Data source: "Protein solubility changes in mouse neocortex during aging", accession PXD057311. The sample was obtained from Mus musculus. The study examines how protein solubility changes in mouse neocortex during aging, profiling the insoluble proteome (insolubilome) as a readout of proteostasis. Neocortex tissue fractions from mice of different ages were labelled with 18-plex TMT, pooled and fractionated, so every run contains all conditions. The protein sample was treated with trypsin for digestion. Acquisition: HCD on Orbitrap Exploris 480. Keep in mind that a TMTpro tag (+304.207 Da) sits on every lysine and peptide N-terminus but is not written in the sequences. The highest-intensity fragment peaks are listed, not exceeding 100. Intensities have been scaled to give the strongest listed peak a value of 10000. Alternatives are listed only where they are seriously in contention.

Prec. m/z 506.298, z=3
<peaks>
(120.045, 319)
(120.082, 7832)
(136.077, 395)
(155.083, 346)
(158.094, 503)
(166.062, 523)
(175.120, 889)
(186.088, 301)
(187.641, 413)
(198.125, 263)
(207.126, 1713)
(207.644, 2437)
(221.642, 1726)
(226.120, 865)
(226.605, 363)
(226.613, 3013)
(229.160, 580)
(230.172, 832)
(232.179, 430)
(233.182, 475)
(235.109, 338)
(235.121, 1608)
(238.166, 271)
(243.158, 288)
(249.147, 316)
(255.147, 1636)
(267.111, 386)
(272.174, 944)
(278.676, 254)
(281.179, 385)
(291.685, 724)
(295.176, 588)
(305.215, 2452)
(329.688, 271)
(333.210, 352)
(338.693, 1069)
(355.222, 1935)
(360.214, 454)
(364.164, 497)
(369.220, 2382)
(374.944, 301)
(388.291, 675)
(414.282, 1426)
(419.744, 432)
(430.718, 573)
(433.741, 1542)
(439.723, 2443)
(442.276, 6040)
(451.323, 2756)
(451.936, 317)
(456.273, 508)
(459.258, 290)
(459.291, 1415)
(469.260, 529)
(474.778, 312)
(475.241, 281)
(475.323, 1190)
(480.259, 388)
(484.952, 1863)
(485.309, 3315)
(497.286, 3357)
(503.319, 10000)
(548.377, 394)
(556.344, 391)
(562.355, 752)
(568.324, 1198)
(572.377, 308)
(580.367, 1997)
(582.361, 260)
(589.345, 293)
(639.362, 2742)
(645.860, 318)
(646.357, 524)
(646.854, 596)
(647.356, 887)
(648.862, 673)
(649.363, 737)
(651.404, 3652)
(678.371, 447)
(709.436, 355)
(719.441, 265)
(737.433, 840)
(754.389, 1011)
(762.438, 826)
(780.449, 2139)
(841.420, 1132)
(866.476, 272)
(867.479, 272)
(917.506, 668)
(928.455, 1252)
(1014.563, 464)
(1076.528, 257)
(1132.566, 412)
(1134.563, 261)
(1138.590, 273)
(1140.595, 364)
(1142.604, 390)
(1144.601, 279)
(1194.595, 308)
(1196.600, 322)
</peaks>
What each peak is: y1 = 451.323, y2 = 580.367, y3 = 651.404, y4 = 780.449, y5 = 917.506, y5^2 = 459.258, y6 = 1014.563, b2 = 503.319, b4 = 737.433, b4^2 = 369.220, b5 = 866.476, b5^2 = 433.741, b6^2 = 469.260, y2-18 = 562.355, y4-18 = 762.438, b2-18 = 485.309, b3-18 = 582.361, b4-18^2 = 360.214, a2 = 475.323, a3 = 572.377, a4 = 709.436, internal PHE = 364.164, cleaved tag = 305.215, b5 iso1 = 867.479
Peptide call: PTPHEAEK (99%)
Modified residues: only the fixed ones
Matched intensity: 35%
Source protein: Regulator of G-protein signaling 19 (Rgs19, Q9CX84)
Protein's organism: Mus musculus
Neutral mass: 1515.872 Da
Order taken from the database: P1-T2
Probable second peptide in the scan: HFSSDAAPQPR (3+), giving y1 = 175.120, y2 = 272.174, y4 = 497.286, y5 = 568.324, b2 = 589.345, y6 = 639.362, y7 = 754.389, y8 = 841.420, y9 = 928.455